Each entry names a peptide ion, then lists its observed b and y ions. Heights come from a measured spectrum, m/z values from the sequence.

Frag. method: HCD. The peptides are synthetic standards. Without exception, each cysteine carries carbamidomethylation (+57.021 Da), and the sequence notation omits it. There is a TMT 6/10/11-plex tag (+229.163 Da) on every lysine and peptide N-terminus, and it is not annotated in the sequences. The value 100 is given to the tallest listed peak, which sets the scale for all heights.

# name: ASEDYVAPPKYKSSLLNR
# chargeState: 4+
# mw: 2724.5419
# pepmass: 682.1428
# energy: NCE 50
MZ,Intensity %,ion
175.119,12,y1
289.162,2,y2
301.207,10,b1
388.239,7,b2
402.246,2,y3
515.330,2,y4
517.282,12,b3
602.362,2,y5
632.309,100,b4
689.394,3,y6
795.372,21,b5
832.517,2,y10++
894.441,5,b6
965.478,1,b7

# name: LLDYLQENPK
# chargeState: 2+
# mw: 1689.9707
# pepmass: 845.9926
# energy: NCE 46
MZ,Intensity %,ion
343.254,46,b1
376.276,20,y1
456.338,17,b2
473.328,51,y2
571.365,100,b3
587.371,6,y3
716.414,3,y4
734.429,25,b4
844.473,1,y5
847.513,11,b5
957.557,1,y6
975.571,6,b6
1104.614,1,b7

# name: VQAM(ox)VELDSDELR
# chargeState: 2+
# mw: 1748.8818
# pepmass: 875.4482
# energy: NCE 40
MZ,Intensity %,ion
175.119,67,y1
288.203,81,y2
329.239,74,b1
417.246,74,y3
457.297,67,b2
528.334,44,b3
532.273,6,y4
619.305,100,y5
675.370,10,b4
734.332,7,y6
774.438,3,b5
847.416,15,y7
903.481,2,b6
976.458,6,y8
1075.527,9,y9

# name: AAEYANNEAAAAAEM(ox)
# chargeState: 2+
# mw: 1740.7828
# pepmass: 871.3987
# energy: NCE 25
MZ,Intensity %,ion
166.053,90,y1
295.096,86,y2
301.207,2,b1
366.133,100,y3
372.244,4,b2
437.170,65,y4
501.287,14,b3
508.207,41,y5
579.244,20,y6
650.281,8,y7
664.350,18,b4
735.387,22,b5
849.430,20,b6
963.473,10,b7
1092.516,26,b8
1163.553,37,b9
1234.590,45,b10
1305.627,47,b11
1376.664,47,b12
1447.702,26,b13
1576.744,4,b14

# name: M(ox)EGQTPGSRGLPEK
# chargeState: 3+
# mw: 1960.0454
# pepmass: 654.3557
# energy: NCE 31
MZ,Intensity %,ion
301.689,34,y3++
358.231,2,y4++
376.276,35,y1
377.206,13,b1
464.793,4,y6++
505.318,6,y2
506.248,19,b2
508.309,2,y7++
536.819,2,y8++
585.346,55,y9++
595.295,29,b9++
602.371,100,y3
635.869,12,y10++
680.348,16,b11++
691.328,8,b4
699.899,7,y11++
715.455,8,y4
728.409,78,y12++
772.477,33,y5
792.376,32,b5
792.931,48,y13++
946.450,2,b7
1169.684,2,y9
1584.854,2,y13
1585.784,2,b13

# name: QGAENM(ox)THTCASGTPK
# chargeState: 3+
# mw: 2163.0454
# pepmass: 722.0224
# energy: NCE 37
MZ,Intensity %,ion
358.229,18,b1
376.276,14,y1
473.328,100,y2
486.287,8,b3
557.761,10,b8++
574.376,7,y3
594.306,17,y9++
608.285,12,b9++
615.330,22,b4
631.398,26,y4
718.430,41,y5
729.373,25,b5
789.467,26,y6
876.408,15,b6
949.497,38,y7
977.456,12,b7
1050.545,33,y8

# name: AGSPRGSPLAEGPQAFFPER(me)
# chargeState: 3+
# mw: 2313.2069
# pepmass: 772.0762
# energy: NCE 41
MZ,Intensity %,ion
120.081,100,F immonium
189.135,100,y1
301.207,12,b1
318.177,2,y2
349.711,19,b5++
358.229,11,b2
378.222,4,b6++
415.230,36,y3
421.738,8,b7++
445.261,48,b3
470.264,5,b8++
503.261,4,y8++
526.806,26,b9++
562.325,41,b10++
626.846,52,b11++
655.357,84,b12++
698.415,3,b5
703.883,11,b13++
709.367,30,y5
767.912,90,b14++
780.404,35,y6
803.431,52,b15++
842.468,2,b7
876.965,16,b16++
908.462,13,y7
935.484,11,y17++
950.499,5,b17++
1005.515,15,y8
1007.511,14,y19++
1052.605,6,b9
1062.537,40,y9
1063.547,16,b19++
1123.642,5,b10
1191.579,14,y10
1252.685,9,b11
1262.616,17,y11
1309.706,9,b12
1375.700,5,y12
1472.753,12,y13
1559.785,3,y14
1616.807,6,y15

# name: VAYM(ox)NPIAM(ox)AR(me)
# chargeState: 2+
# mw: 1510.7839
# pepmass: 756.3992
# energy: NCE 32
MZ,Intensity %,ion
189.135,42,y1
260.172,10,y2
329.239,100,b1
400.276,68,b2
478.244,4,y4
563.339,34,b3
688.381,24,y6
710.374,16,b4
802.424,12,y7
824.417,33,b5
949.459,8,y8
1034.554,12,b7
1105.591,15,b8
1112.523,7,y9
1183.560,13,y10
1323.664,5,b10

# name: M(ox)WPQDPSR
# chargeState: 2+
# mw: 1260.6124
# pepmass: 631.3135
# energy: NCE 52
MZ,Intensity %,ion
175.119,55,y1
262.151,5,y2
359.204,100,y3
377.206,8,b1
563.285,2,b2
699.342,2,y6

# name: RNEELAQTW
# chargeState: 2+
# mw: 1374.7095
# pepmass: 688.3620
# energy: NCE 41
MZ,Intensity %,ion
205.097,61,y1
306.145,31,y2
379.703,100,b4++
386.271,10,b1
436.245,45,b5++
471.764,34,b6++
500.314,6,b2
535.793,32,b7++
629.357,21,b3
758.399,73,b4
871.484,44,b5
942.521,52,b6
1070.579,20,b7

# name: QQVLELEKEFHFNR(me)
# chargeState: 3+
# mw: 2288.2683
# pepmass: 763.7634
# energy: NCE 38
MZ,Intensity %,ion
120.081,22,F immonium
189.135,100,y1
303.178,13,y2
358.229,69,b1
450.246,19,y3
486.287,77,b2
585.356,58,b3
587.305,18,y4
610.841,33,y7++
675.362,9,y8++
698.440,33,b4
731.904,75,y9++
734.373,30,y5
778.458,66,b9++
796.425,12,y10++
827.482,50,b5
851.993,44,b10++
852.967,28,y11++
863.416,20,y6
902.501,15,y12++
920.522,29,b11++
940.567,11,b6
966.531,26,y13++
994.056,9,b12++
1051.078,22,b13++
1069.609,22,b7
1220.674,8,y7

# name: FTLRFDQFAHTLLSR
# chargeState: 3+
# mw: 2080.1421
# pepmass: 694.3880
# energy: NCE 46
MZ,Intensity %,ion
175.119,100,y1
262.151,23,y2
363.716,5,y6++
374.239,13,b4++
375.235,16,y3
377.239,31,b1
478.286,52,b2
488.319,21,y4
505.287,81,b6++
569.316,39,b7++
589.367,36,y5
591.370,28,b3
642.851,44,b8++
678.369,65,b9++
726.426,21,y6
746.899,8,b10++
797.463,17,y7
944.531,10,y8
1009.567,10,b6
1072.590,16,y9
1137.625,4,b7
1334.685,4,y11

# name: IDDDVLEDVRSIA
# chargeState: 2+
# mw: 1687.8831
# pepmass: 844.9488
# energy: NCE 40
MZ,Intensity %,ion
203.139,2,y2
343.254,14,b1
446.272,6,y4
458.281,20,b2
545.341,100,y5
573.308,19,b3
660.367,5,y6
688.335,57,b4
700.367,4,b10++
787.404,33,b5
789.410,2,y7
900.488,13,b6
902.494,3,y8
1001.563,15,y9
1029.530,7,b7
1116.589,9,y10
1144.557,24,b8
1231.616,6,y11
1346.643,3,y12

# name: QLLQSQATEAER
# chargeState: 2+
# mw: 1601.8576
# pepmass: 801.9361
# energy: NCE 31
MZ,Intensity %,ion
175.119,81,y1
358.229,100,b1
375.199,49,y3
471.313,68,b2
504.241,5,y4
584.397,68,b3
605.289,9,y5
676.326,14,y6
712.456,49,b4
799.488,22,b5
804.385,16,y7
891.417,45,y8
927.546,27,b6
998.583,20,b7
1019.475,66,y9
1099.631,15,b8
1132.559,71,y10
1228.673,29,b9
1245.643,80,y11
1299.711,3,b10
1428.753,45,b11